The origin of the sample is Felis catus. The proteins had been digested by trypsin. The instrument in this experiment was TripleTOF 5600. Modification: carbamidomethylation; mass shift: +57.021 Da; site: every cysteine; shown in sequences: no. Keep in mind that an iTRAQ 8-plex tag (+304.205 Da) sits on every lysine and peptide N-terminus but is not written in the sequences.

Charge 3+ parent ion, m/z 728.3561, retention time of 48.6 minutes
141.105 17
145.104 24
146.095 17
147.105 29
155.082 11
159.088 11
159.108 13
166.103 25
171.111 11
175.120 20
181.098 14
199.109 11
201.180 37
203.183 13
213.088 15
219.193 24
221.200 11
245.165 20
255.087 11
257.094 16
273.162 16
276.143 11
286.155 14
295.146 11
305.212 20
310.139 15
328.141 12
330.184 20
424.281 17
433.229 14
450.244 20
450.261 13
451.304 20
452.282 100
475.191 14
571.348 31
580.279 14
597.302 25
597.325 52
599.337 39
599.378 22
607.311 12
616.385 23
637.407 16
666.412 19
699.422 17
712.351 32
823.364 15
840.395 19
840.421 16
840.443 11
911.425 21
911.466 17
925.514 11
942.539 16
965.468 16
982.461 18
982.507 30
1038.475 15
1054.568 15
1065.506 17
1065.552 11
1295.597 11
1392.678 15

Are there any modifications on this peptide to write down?
Yes. Modification list: oxidation on M7.

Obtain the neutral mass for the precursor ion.
2182.046 Da [(m/z − 1.00728) × 3].

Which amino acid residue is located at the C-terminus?
R (arginine).

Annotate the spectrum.
175.12 (y1), 450.24 (y3), 597.33 (y4), 712.35 (y5), 840.40 (y6), 911.43 (y7), 982.46 (y8), 452.28 (b1), 925.51 (b5), 1054.57 (b6), 286.16 (y2-NH3), 580.28 (y4-NH3), 823.36 (y6-NH3), 424.28 (a1), 571.35 (a2), 699.42 (a3), 305.21 (tag ion)

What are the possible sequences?
FFQPTEM(ox)AAQDFFQR [highly likely, 95%]

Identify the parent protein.
AP-2 complex subunit alpha (AP2A1, A0ABI7ZEH1), residues 865 to 879.

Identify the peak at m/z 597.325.
At m/z 597.325 the ion is y4, which denotes the last 4 residues (FFQR), charge 1+.

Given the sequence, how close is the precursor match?
Expected m/z 728.3560; deviation +0.2 ppm.

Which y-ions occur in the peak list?
y1, y3, y4, y5, y6, y7 and y8.